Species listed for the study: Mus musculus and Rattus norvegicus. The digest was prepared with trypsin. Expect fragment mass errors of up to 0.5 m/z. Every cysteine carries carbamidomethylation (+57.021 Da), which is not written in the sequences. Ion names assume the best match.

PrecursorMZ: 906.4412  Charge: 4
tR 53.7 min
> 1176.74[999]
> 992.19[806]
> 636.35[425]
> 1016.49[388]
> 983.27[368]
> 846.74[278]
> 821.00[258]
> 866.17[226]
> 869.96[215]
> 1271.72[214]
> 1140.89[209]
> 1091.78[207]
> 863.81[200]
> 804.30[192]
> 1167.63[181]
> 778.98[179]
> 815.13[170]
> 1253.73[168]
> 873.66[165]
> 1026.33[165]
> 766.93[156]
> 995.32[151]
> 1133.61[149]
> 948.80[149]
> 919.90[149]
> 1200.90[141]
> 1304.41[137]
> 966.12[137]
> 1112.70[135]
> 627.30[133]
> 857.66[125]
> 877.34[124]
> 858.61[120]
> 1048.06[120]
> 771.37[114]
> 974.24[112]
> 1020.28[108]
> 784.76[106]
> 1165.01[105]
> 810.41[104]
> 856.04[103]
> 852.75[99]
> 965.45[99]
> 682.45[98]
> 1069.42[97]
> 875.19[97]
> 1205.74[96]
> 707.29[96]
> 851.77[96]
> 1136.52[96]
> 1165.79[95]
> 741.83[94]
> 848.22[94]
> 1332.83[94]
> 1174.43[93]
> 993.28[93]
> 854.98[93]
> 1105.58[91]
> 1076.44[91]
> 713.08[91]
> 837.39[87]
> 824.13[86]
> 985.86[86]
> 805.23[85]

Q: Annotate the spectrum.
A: [(636.35, "y12^2"), (771.37, "b14^2"), (804.30, "y7"), (805.23, "y7 isotope"), (815.13, "b15^2"), (919.90, "b17^2"), (992.19, "b19^2"), (1016.49, "y9"), (1112.70, "b22^2"), (1174.43, "y11"), (1176.74, "b23^2"), (1271.72, "y12"), (1304.41, "b26^2")]

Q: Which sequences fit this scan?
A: EGSPLKEESLAREDSPLGSPGSQPGTPDEQPVFGK
P(correct): 99%

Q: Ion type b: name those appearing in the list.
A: b14, b15, b17, b19, b22, b23 and b26.

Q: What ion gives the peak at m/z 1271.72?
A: m/z 1271.72 is assigned as y12, that is, the last 12 residues (PGTPDEQPVFGK), charge 1+.